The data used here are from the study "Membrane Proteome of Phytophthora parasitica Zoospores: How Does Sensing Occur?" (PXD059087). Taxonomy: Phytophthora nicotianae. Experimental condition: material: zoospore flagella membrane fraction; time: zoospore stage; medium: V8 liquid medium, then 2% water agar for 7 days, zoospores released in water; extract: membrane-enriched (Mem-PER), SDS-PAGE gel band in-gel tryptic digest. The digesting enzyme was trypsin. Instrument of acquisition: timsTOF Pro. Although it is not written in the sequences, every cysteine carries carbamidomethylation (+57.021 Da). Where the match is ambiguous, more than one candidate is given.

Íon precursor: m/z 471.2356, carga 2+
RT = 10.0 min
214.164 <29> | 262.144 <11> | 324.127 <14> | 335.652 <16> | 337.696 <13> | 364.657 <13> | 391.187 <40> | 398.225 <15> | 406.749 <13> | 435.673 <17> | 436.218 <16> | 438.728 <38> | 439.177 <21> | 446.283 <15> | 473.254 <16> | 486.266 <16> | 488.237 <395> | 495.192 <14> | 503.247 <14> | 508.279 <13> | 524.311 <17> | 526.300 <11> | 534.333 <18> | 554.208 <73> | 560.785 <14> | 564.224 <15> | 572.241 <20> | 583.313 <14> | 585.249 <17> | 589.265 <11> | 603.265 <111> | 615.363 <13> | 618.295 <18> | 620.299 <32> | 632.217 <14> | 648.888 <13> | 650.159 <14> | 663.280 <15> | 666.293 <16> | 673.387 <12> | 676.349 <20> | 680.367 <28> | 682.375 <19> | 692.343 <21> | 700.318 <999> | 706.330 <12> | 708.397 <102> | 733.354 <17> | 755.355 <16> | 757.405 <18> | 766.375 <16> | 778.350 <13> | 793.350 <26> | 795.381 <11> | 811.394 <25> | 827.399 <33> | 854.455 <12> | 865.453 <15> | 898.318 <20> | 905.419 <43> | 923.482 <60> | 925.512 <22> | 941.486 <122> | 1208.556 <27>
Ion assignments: y2 +DK at 262.144, y3 +E at 391.187, y4 +P at 488.237, y5 +D at 603.265, y6 +P at 700.318, y5-H2O at 585.249, b4-H2O at 436.218, internal PDPED at 554.208
First choice: QIPDPEDK 0.99
Modifications: none | Calculated monoisotopic mass: 940.4502 Da | Bond coverage: 5 of 7 | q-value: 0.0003 | Order taken from the database: Q1-I2, D7-K8